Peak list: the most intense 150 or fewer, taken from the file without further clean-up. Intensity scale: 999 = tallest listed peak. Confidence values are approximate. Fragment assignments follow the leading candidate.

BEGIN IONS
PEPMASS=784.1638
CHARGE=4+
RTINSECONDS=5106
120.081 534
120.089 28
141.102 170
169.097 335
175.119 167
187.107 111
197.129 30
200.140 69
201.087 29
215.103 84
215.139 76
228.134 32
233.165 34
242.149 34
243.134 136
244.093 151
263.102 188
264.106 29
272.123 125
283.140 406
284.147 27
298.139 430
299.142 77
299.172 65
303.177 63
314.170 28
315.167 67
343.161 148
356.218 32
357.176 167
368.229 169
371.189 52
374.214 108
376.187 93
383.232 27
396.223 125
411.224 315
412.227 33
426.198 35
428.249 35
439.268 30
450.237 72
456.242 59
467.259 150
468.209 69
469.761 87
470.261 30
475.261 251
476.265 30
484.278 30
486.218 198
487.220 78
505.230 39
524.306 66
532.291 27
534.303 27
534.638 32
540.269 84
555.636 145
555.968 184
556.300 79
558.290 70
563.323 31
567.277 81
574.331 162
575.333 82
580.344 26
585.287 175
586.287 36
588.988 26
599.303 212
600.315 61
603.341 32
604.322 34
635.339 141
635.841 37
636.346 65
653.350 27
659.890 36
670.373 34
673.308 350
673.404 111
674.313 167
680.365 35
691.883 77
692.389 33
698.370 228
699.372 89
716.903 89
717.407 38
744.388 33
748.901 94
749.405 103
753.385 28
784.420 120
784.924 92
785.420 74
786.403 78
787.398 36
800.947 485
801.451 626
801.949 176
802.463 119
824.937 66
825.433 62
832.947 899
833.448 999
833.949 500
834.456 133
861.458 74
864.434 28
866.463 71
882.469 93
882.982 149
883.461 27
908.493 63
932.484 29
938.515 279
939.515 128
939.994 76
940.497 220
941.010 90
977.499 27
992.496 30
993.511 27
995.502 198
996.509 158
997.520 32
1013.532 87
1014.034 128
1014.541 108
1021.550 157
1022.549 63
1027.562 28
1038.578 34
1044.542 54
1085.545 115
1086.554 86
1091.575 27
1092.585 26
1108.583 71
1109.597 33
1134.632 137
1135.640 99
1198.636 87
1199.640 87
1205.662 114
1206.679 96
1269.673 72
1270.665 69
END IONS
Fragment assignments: 175.119 = y1 +R | 303.177 = y2 +Q | 374.214 = y3 +A | 475.261 = y4 +T | 574.331 = y5 +V | 673.404 = y6 +V | 801.451 = y7 +Q | 938.515 = y8 +H | 469.761 = y8²⁺ | 1085.545 = y9 +M(ox) | 1198.636 = y10 +L | 1269.673 = y11 +A | 635.339 = y11²⁺ | 691.883 = y12²⁺ +I | 748.901 = y13²⁺ +N | 832.947 = y15²⁺ +PA | 555.636 = y15³⁺ | 939.994 = y17²⁺ +DV | 1013.532 = y18²⁺ +F | 215.103 = b2 +VD | 272.123 = b3 +G | 343.161 = b4 +A | 456.242 = b5 +I | 585.287 = b6 +E | 698.370 = b7 +L | 866.463 = b9 +PA | 995.502 = b10 +E | 1108.583 = b11 +L | 1021.550 = y9-CH4SO | 1134.632 = y10-CH4SO | 1205.662 = y11-CH4SO | 603.341 = y11-CH4SO²⁺ | 659.890 = y12-CH4SO²⁺ | 716.903 = y13-CH4SO²⁺ | 800.947 = y15-CH4SO²⁺ | 567.277 = b6-H2O | 680.365 = b7-H2O | 977.499 = b10-H2O | 187.107 = a2 | 315.167 = a4 | 428.249 = a5 | 670.373 = a7 | 141.102 = internal PA-CO | 169.097 = internal PA | 197.129 = internal VP | 200.140 = internal NI-CO | 201.087 = internal AE | 215.139 = internal IE-CO | 228.134 = internal NI | 242.149 = internal GAI | 243.134 = internal IE | 244.093 = internal DGA | 263.102 = internal FD | 283.140 = internal PAN | 298.139 = internal PAE | 299.172 = internal ANI | 314.170 = internal AIE | 356.218 = internal IEL | 357.176 = internal DGAI | 371.189 = internal GAIE | 376.187 = internal LFD | 396.223 = internal PANI | 411.224 = internal ELPA | 467.259 = internal PANIA | 505.230 = internal ELFD | 558.290 = internal PAELF | 580.344 = internal PANIAL | 120.081 = F immonium | 264.106 = internal FD+i | 284.147 = internal PAN+i | 299.142 = internal PAE+i | 412.227 = internal ELPA+i | 470.261 = y8²⁺+i | 476.265 = y4+i | 555.968 = y15³⁺+i | 556.300 = y15³⁺+2i | 575.333 = y5+i | 586.287 = b6+i | 635.841 = y11²⁺+i | 692.389 = y12²⁺+i | 699.372 = b7+i | 717.407 = y13-CH4SO²⁺+i | 749.405 = y13²⁺+i | 802.463 = y7+i | 833.448 = y15²⁺+i | 833.949 = y15²⁺+2i | 834.456 = y15²⁺+3i | 939.515 = y8+i | 996.509 = b10+i | 997.520 = b10+2i | 1014.034 = y18²⁺+i | 1014.541 = y18²⁺+2i | 1022.549 = y9-CH4SO+i | 1086.554 = y9+i | 1109.597 = b11+i | 1135.640 = y10-CH4SO+i | 1199.640 = y10+i | 1206.679 = y11-CH4SO+i | 1270.665 = y11+i
Call: VDGAIELPAELFDVPANIALM(ox)HQVVTAQR
Reliability: 99%
Modified residues: oxidation on M21 | Chemical formula: C139H225N37O43S | Intensity explained: 79% | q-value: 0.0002

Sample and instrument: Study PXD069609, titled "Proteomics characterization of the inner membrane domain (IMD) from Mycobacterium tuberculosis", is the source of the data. organism=Mycobacterium tuberculosis TBR27. The sample: material: inner membrane domain fraction; medium: Middlebrook 7H9 with OADC. Proteins were digested with trypsin. The mass spectrometer was Q Exactive.